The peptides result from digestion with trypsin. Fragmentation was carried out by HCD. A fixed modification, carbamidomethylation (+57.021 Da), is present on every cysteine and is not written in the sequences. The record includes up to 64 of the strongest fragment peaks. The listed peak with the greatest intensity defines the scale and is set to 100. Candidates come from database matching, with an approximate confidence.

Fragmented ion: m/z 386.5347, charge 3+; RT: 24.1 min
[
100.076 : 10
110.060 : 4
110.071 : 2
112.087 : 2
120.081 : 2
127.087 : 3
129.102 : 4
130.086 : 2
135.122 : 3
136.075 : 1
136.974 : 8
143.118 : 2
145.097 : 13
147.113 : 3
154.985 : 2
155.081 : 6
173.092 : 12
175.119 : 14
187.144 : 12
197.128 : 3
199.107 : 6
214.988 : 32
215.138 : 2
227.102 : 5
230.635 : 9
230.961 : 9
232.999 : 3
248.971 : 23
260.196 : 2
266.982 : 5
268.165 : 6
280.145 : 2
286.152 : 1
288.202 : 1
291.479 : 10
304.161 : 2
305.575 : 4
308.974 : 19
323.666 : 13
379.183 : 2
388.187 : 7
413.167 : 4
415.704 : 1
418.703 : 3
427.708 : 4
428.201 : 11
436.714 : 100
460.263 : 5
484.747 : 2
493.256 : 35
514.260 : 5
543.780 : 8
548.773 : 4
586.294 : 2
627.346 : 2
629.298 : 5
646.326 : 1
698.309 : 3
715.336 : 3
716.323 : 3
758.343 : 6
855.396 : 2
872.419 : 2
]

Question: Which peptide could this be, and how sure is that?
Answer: {"ATLPEADRER": 0.99}

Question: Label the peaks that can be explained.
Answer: 112.087 -> immonium R-NH3, 145.097 -> a2, 155.081 -> b2-H2O, 173.092 -> b2, 175.119 -> y1, 187.144 -> int. TL-CO, 197.128 -> int. TL-H2O, 199.107 -> int. PE-CO, 215.138 -> int. TL, 227.102 -> int. PE, 230.635 -> y3++, 268.165 -> b3-H2O, 286.152 -> y2-H2O, 291.479 -> y7+++, 304.161 -> y2, 323.666 -> y5++, 379.183 -> y6-H2O++, 388.187 -> y6++, 413.167 -> int. PEAD, 427.708 -> y7-H2O++, 428.201 -> y7-NH3++, 436.714 -> y7++, 460.263 -> y3, 484.747 -> y8-NH3++, 493.256 -> y8++, 543.780 -> y9++, 629.298 -> y5-NH3, 646.326 -> y5, 698.309 -> int. PEADRE, 758.343 -> y6-NH3, 855.396 -> y7-NH3, 872.419 -> y7